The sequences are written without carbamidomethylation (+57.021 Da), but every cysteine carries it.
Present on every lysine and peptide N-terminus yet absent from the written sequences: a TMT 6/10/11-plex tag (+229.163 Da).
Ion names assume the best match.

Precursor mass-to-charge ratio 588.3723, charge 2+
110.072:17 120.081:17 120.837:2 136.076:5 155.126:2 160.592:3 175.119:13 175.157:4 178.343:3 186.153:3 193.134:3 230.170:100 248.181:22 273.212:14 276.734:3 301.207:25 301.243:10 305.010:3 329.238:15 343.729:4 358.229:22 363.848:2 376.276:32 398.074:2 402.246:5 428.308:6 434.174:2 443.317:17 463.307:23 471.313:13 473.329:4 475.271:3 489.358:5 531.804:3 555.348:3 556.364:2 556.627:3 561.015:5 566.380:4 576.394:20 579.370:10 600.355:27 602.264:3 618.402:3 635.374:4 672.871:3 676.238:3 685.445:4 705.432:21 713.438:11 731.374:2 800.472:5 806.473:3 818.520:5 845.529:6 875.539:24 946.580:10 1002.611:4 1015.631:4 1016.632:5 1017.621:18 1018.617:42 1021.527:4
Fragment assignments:
intact tag	230.170
a1	273.212
b1	301.207
b2	358.229
y1	376.276
a3	443.317
y2	463.307
b3	471.313
y3	576.394
precursor-H2O++	579.370
b4	600.355
a5	685.445
y4	705.432
b5	713.438
b6	800.472
y5	818.520
y6	875.539
Putative IDs:
1) AGIQ(+0.98)LSK (prob. 99%)
Modifications: deamidation on Q4
Formula: C47[13C]8H96N10[15N]2O15
Share of listed intensity explained: 56%
Backbone bonds with an ion: 6 of 6
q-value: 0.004
From protein: Glyceraldehyde-3-phosphate dehydrogenase (D7RF64)
Observed mass: 1174.730 Da

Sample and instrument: The material is from Eriocheir sinensis. Conditions of this sample: material: androgenic gland. The proteins were cleaved with trypsin. Spectra were acquired by HCD fragmentation; the instrument was Q Exactive HF.